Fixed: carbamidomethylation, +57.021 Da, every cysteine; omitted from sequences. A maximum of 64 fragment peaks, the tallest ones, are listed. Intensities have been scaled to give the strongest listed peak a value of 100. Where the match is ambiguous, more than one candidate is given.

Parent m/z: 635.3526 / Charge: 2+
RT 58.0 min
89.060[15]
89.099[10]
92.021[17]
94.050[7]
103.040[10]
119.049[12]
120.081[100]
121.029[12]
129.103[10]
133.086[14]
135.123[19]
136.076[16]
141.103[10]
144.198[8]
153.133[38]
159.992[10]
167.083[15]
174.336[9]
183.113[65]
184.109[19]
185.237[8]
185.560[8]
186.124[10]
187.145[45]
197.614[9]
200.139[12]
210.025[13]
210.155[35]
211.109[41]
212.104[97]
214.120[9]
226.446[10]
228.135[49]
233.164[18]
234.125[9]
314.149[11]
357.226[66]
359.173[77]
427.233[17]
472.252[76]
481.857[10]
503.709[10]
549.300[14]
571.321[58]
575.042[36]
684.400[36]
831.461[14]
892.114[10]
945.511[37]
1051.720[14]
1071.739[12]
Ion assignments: y1 +K(+6.02) 153.133; y2 +G 210.155; y3 +F 357.226; y4 +D 472.252; y5 +V 571.321; y6 +L 684.400; y7 +F 831.461; y8 +N 945.511; b2 +LN 228.135; y1-H2O 135.123; b2-NH3 211.109; a2 200.139; NP-CO internal 184.109; NP internal 212.104; PNF internal 359.173; F immonium 120.081
Best match: LNPNFLVDFGK(+6.02)
Estimated confidence: firm
PTMs: a heavy SILAC label on K11; Chemical formula: C54[13C]6H90N14O16; Theoretical neutral mass: 1268.6861 Da; Error: +3.6 ppm; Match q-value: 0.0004

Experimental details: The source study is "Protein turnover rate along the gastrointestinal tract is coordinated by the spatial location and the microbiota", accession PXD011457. Material from Mus musculus was analysed. Digested with trypsin. MS/MS fragmentation: HCD.